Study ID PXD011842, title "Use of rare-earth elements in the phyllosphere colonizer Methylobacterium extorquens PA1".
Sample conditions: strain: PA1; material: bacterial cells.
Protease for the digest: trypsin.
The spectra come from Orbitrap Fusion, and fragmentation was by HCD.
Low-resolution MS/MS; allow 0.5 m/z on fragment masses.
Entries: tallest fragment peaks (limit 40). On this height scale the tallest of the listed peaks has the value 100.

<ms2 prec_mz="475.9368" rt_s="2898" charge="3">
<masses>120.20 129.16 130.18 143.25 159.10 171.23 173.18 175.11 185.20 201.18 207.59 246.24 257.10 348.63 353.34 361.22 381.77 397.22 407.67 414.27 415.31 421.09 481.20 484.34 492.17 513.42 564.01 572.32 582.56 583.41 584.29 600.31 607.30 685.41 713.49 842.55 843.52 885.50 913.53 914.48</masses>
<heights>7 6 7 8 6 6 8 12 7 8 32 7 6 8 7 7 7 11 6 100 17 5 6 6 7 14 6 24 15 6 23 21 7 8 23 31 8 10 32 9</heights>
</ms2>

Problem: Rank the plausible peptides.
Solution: VRAWSLEAVPAAR
Certainty: near certain
Also possible: none close

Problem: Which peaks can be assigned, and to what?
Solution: 175.11: y1 | 246.24: y2 | 414.27: y4 | 207.59: y4++ | 584.29: y6 | 600.31: b5 | 842.55: b7 | 397.22: y4-NH3 | 572.32: a5 | 885.50: a8 | 513.42: y5 or b4 | 713.49: y7 or b6 | 913.53: y9 or b8 | 159.10: immonium W | 415.31: y4 M+1 | 843.52: b7 M+1

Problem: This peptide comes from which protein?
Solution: 1-deoxy-D-xylulose 5-phosphate reductoisomerase (dxr, A0A2N9ASX5), residues 377 to 389.

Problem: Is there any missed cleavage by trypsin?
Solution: The chain stayed uncut after R2, which makes 1.

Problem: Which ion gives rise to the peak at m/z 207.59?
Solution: The ion y4++ accounts for m/z 207.59: the last 4 residues (PAAR), charge 2+.